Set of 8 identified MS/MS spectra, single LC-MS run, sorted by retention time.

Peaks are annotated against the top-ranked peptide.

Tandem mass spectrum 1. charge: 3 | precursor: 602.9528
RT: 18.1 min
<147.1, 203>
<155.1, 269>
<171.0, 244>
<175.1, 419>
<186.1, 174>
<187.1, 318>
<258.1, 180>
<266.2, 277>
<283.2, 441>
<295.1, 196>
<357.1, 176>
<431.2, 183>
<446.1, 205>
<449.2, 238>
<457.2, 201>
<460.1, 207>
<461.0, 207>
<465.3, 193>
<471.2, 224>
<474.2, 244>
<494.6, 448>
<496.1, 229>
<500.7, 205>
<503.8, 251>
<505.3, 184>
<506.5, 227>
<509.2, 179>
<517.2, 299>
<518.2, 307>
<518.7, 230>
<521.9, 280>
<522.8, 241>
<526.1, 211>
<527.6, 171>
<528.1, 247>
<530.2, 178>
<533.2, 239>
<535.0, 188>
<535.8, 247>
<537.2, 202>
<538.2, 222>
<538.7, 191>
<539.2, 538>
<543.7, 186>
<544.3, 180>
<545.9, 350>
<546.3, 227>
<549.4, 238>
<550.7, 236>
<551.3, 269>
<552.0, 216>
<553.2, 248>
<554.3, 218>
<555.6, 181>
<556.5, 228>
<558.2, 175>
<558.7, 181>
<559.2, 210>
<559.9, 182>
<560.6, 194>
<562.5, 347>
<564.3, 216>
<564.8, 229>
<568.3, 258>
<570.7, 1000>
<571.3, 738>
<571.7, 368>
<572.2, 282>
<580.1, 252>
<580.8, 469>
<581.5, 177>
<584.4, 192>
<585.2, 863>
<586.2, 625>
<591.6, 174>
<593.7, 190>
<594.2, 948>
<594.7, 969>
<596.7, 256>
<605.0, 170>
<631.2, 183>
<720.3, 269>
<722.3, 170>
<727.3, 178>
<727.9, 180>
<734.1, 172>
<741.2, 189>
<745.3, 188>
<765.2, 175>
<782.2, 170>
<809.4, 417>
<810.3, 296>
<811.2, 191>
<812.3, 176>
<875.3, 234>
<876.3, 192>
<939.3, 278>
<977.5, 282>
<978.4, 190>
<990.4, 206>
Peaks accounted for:
175.1 → y1 +R
594.2 → y5
809.4 → y8 +GSA
875.3 → y20^2
155.1 → b2 +GP
283.2 → b4 +GA
471.2 → b12^2
Candidate: GPGAGGDEATAGGGSAPQPPR (90%)

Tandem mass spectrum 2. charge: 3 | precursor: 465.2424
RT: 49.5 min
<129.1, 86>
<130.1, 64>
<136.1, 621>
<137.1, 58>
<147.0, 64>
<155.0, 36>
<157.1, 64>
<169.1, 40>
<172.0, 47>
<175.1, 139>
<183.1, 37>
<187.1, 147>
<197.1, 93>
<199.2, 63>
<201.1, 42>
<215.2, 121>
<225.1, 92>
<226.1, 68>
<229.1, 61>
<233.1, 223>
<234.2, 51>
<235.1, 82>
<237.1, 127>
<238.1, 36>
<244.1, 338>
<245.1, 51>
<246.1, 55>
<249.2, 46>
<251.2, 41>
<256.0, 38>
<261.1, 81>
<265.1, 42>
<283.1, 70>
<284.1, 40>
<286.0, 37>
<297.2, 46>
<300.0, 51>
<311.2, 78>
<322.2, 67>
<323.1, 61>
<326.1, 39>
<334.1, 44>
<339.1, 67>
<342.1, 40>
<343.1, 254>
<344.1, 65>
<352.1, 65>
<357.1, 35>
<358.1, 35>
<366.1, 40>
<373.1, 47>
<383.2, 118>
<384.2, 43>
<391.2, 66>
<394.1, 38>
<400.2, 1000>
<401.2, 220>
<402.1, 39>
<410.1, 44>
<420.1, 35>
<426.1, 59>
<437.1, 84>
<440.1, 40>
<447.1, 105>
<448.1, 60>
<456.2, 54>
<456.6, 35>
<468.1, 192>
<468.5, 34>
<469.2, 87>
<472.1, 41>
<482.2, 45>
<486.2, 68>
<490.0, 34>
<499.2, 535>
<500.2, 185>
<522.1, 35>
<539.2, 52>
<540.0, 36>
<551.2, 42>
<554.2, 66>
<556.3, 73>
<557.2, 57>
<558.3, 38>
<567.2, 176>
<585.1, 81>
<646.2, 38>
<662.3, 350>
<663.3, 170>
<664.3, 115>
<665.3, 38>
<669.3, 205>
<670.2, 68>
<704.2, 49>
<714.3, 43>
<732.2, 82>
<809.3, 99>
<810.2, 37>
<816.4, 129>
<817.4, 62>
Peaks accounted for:
175.1 → y1 +R
246.1 → y2 +A
343.1 → y3 +P
400.2 → y4 +G
499.2 → y5 +V
662.3 → y6 +Y
809.3 → y7 +F
300.0 → b3 +ELG
357.1 → b4 +G
486.2 → b5 +E
585.1 → b6 +V
732.2 → b7 +F
383.2 → y4-NH3
225.1 → b2-H2O
339.1 → b4-H2O
468.1 → b5-H2O
215.2 → a2
567.2 → b6-H2O or y11-H2O^2
136.1 → imm(Y)
384.2 → y4-NH3 iso1
401.2 → y4 iso1
500.2 → y5 iso1
663.3 → y6 iso1
810.2 → y7 iso1
Candidate: ELGGEVFYVGPAR (99%)

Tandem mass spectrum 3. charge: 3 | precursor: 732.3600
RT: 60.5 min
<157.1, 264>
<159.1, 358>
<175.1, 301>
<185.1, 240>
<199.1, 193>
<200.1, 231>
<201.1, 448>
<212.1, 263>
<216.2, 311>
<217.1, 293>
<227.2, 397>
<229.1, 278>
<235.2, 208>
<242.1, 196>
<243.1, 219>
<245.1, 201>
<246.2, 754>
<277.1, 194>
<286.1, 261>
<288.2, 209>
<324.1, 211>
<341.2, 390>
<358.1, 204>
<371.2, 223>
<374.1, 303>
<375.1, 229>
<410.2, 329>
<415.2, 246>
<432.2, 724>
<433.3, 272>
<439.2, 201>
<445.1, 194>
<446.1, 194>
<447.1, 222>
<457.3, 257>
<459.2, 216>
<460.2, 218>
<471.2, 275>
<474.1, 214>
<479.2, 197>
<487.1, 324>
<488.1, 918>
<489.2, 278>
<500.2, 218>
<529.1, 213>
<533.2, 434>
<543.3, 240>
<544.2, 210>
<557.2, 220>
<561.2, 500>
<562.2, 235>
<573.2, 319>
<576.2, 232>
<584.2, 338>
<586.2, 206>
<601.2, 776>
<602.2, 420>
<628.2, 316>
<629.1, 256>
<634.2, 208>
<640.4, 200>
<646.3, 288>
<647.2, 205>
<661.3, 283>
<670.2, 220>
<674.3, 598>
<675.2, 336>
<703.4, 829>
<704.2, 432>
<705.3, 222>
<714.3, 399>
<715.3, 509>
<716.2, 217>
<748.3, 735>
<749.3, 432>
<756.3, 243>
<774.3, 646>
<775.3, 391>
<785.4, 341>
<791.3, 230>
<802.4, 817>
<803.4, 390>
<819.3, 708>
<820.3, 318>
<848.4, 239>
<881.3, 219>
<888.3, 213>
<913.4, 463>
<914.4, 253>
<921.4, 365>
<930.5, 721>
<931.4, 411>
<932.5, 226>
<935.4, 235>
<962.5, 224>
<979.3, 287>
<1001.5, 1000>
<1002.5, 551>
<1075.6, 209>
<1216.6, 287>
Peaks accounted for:
246.2 → y2 +VK
432.2 → y3 +W
561.2 → y4 +E
674.3 → y5 +L
802.4 → y6 +Q
930.5 → y7 +Q
1001.5 → y8 +A
1216.6 → y10 +SQ
212.1 → b2 +NP
341.2 → b3 +E
488.1 → b4 +F
601.2 → b5 +I
748.3 → b6 +F
819.3 → b7 +A
979.3 → b8 +C(cam)
229.1 → y2-NH3
415.2 → y3-NH3
543.3 → y4-H2O
471.2 → b4-NH3
791.3 → a7
159.1 → imm(W)
433.3 → y3 iso1
489.2 → b4 iso1
562.2 → y4 iso1
675.2 → y5 iso1
749.3 → b6 iso1
803.4 → y6 iso1
820.3 → b7 iso1
931.4 → y7 iso1
1002.5 → y8 iso1
Candidate: NPEFIFAC(cam)SQAQQLEWVK (99%)

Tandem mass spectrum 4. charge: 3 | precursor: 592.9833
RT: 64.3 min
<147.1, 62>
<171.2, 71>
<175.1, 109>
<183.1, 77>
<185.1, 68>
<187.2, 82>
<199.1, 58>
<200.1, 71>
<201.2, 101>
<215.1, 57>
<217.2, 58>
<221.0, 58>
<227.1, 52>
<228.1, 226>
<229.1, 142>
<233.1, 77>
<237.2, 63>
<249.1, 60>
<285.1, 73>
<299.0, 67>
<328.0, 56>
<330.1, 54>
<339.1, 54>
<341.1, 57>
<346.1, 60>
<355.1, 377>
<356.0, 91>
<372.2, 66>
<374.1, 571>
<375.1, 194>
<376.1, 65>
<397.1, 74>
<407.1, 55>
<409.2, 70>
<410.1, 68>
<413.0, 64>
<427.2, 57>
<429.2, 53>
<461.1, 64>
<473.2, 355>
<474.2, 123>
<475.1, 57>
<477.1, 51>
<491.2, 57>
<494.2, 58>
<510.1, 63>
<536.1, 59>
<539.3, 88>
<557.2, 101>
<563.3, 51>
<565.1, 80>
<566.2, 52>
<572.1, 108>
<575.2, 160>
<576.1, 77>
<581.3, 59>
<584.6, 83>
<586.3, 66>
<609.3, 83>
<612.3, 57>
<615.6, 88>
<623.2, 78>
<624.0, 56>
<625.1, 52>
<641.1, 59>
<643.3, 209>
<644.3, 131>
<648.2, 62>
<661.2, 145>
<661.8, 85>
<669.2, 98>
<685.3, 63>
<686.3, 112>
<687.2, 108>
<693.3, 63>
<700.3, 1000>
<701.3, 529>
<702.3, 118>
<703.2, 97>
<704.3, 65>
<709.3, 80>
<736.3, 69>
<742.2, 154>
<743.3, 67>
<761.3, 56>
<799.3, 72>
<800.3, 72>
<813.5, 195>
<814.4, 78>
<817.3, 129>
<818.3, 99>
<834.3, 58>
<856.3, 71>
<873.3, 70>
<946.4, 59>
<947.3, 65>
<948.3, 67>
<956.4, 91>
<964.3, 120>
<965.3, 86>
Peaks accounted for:
175.1 → y1 +R
374.1 → y4 +GAA
473.2 → y5 +V
586.3 → y6 +L
643.3 → y7 +G
700.3 → y8 +G
813.5 → y9 +I
407.1 → y9^2
661.2 → y13^2
228.1 → b2 +LN
341.1 → b3 +L
557.2 → b5 +DT
686.3 → b6 +E
817.3 → b7 +M
964.3 → b8 +F
669.2 → b6-NH3
799.3 → b7-H2O
800.3 → b7-NH3
946.4 → b8-H2O
539.3 → b5-H2O or b9^2
375.1 → y4 iso1
474.2 → y5 iso1
701.3 → y8 iso1
814.4 → y9 iso1
965.3 → b8 iso1
Candidate: LNLDTEMFIGGLVGAAR (99%)

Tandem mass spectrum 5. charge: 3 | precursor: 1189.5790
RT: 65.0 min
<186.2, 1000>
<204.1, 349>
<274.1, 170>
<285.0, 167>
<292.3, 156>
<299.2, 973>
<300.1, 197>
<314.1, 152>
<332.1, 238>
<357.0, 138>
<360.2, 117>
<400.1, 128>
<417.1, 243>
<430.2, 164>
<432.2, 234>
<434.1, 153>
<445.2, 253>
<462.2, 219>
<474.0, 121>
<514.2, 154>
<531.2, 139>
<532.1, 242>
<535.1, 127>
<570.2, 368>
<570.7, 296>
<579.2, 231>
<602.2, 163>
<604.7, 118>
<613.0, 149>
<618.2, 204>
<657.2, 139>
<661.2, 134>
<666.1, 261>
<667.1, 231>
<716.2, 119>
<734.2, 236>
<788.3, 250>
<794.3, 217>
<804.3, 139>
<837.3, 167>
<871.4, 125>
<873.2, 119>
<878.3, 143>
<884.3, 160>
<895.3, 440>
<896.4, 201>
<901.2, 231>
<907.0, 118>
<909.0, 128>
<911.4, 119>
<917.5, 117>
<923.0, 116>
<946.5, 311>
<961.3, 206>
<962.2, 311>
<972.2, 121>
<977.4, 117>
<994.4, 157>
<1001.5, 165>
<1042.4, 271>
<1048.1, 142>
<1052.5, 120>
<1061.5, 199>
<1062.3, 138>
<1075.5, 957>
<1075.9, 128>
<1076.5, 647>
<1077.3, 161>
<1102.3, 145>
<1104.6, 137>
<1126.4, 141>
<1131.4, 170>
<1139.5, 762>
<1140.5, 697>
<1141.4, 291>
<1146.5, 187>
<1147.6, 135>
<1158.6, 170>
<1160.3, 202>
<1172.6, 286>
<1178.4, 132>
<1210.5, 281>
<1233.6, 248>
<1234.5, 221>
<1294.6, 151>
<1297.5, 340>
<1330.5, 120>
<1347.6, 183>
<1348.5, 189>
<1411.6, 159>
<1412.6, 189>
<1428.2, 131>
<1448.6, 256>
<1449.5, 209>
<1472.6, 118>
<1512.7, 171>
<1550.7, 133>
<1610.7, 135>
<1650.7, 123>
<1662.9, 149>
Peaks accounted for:
432.2 → y3 +QER
579.2 → y4 +F
666.1 → y5 +S
794.3 → y6 +Q
895.3 → y7 +T
1042.4 → y8 +M(ox)
1139.5 → y9 +P
570.2 → y9^2
1210.5 → y10 +A
1297.5 → y11 +S
1411.6 → y12 +N
1512.7 → y13 +T
186.2 → b2 +GQ
299.2 → b3 +L
462.2 → b4 +Y
1294.6 → b12
445.2 → b4-NH3
531.2 → a5
1052.5 → a10
896.4 → y7 iso1
1140.5 → y9 iso1
Candidate: GQLYPFSLSSDVQVATFTLTNSAPM(ox)TQSFQER (90%)

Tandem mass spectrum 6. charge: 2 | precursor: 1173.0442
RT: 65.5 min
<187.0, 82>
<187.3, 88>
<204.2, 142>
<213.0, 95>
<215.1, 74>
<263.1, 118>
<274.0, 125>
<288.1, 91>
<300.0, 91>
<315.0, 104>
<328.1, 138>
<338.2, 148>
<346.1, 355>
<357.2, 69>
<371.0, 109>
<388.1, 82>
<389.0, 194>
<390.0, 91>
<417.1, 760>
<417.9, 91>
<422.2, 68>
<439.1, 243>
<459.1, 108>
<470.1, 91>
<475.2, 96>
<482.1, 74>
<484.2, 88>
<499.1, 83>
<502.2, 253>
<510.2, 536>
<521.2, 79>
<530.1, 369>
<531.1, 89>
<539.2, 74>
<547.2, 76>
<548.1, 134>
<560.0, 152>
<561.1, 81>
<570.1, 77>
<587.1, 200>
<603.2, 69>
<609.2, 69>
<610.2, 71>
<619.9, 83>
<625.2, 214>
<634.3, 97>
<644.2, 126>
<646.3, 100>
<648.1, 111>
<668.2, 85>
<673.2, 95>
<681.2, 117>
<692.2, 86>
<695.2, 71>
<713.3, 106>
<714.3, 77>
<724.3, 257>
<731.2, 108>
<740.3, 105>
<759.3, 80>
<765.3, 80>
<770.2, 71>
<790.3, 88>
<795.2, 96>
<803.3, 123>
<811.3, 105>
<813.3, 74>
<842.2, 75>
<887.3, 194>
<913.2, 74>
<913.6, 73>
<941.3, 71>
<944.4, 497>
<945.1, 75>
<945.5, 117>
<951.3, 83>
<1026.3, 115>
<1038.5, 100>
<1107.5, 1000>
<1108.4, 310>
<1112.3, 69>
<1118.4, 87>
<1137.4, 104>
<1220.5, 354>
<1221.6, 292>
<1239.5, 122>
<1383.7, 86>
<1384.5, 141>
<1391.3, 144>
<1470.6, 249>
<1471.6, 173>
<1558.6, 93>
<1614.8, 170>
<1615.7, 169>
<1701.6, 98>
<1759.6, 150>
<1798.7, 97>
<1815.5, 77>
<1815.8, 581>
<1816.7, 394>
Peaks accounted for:
338.2 → y2 +YR
439.1 → y3 +T
510.2 → y4 +A
625.2 → y5 +D
724.3 → y6 +V
887.3 → y7 +Y
944.4 → y8 +G
1107.5 → y9 +Y
1220.5 → y10 +I
1383.7 → y11 +Y
692.2 → y11^2
1470.6 → y12 +S
1614.8 → y14 +GS
1701.6 → y15 +S
1815.8 → y17 +GG
346.1 → b3 +(pyro)-QSF
417.1 → b4 +A
530.1 → b5 +I
587.1 → b6 +G
644.2 → b7 +G
731.2 → b8 +S
422.2 → y3-NH3
842.2 → y15-H2O^2
1798.7 → y17-NH3
328.1 → b3-H2O
570.1 → b6-NH3
713.3 → b8-H2O
770.2 → b9-H2O
1384.5 → b14-NH3
389.0 → a4
502.2 → a5
417.9 → b4 iso1
531.1 → b5 iso1
1108.4 → y9 iso1
1221.6 → y10 iso1
1471.6 → y12 iso1
1615.7 → y14 iso1
1816.7 → y17 iso1
Candidate: (pyro)-QSFAIGGSGSSYIYGYVDATYR (99%)

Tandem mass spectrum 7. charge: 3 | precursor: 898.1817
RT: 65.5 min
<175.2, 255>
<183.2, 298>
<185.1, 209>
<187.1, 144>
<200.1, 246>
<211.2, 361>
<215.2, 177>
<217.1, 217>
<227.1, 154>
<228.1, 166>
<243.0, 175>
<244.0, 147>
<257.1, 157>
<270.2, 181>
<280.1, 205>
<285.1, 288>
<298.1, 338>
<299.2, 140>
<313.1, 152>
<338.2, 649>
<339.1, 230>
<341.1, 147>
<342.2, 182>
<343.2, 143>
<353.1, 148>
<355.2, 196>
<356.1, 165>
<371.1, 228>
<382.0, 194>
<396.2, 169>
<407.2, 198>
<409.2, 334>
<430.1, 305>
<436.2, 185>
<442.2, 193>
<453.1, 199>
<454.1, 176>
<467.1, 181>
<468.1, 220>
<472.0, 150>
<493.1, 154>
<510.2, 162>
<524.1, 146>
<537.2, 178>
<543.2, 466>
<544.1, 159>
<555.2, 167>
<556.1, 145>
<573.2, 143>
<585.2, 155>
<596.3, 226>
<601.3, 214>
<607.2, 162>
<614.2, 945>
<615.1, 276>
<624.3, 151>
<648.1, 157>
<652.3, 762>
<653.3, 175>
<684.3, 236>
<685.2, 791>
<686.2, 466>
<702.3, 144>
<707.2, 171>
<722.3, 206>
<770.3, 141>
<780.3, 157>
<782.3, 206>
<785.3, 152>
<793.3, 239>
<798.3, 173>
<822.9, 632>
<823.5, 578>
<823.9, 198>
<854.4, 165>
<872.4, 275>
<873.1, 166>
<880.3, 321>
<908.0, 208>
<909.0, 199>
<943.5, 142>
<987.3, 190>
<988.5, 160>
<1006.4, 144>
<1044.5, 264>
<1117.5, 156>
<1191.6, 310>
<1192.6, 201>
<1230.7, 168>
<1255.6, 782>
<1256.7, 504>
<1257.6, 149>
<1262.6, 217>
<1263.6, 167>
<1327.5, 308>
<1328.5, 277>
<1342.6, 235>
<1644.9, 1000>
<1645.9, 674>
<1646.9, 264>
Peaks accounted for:
175.2 → y1 +R
555.2 → y5
652.3 → y6 +P
943.5 → y8 +YK
1044.5 → y9 +T
1191.6 → y10 +F
596.3 → y10^2
1262.6 → y11 +A
1644.9 → y15
822.9 → y15^2
872.4 → y16^2 +V
908.0 → y17^2 +A
338.2 → b3 +(pyro)-QLL
409.2 → b4 +A
537.2 → b5 +Q
722.3 → b7 +QG
270.2 → y2-H2O
653.3 → y6 iso1
1192.6 → y10 iso1
1263.6 → y11 iso1
1645.9 → y15 iso1
Candidate: (pyro)-QLLAQQGGVAVPATLAFTYKPPGLLR (99%)

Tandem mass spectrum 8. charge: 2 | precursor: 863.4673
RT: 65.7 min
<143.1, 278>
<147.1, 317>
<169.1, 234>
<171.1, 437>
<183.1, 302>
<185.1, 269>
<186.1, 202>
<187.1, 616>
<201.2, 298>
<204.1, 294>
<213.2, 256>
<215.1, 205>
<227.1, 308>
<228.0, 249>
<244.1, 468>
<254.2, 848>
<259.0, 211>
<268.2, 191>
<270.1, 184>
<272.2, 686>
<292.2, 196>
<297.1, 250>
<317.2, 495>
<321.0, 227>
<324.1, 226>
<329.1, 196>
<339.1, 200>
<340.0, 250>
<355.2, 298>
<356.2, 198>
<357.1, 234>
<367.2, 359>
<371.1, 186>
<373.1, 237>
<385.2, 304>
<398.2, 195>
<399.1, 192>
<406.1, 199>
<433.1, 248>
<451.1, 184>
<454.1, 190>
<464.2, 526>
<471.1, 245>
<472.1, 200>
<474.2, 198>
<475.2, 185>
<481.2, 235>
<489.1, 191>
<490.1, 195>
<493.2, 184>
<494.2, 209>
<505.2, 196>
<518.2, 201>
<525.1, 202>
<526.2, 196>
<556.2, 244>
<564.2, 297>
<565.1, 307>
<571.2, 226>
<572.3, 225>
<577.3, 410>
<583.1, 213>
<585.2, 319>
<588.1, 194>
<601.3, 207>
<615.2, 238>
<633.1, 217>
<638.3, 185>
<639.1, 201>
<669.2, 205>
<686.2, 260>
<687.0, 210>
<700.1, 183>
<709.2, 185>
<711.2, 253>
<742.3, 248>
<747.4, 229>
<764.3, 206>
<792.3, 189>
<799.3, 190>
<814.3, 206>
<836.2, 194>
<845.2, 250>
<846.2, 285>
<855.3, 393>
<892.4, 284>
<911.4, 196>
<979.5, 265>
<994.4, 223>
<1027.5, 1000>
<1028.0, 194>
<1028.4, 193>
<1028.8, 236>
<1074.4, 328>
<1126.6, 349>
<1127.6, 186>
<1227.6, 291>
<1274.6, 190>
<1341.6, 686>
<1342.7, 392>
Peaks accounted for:
147.1 → y1 +K
204.1 → y2 +G
317.2 → y3 +L
464.2 → y4 +F
577.3 → y5 +L
855.3 → y7 +FM
1027.5 → y9 +GD
1126.6 → y10 +V
1227.6 → y11 +T
1341.6 → y12 +N
171.1 → b2 +VA
272.2 → b3 +T
385.2 → b4 +I
187.1 → y2-NH3
254.2 → b3-H2O
367.2 → b4-H2O
481.2 → b5-H2O
143.1 → a2
244.1 → a3
1127.6 → y10 iso1
1342.7 → y12 iso1
Candidate: VATINTVGDFMLFLGK (99%)

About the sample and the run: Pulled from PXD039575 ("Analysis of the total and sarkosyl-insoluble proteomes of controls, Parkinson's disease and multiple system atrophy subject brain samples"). Biological source: Homo sapiens. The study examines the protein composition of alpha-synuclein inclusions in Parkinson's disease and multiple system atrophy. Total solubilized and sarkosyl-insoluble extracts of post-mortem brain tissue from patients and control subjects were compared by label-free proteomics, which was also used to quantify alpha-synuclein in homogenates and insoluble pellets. Experimental condition: material: post-mortem brain tissue. Protein cleavage by trypsin. Instrument: Orbitrap Fusion Lumos, HCD. MS2 resolution: low (0.5 m/z tolerance).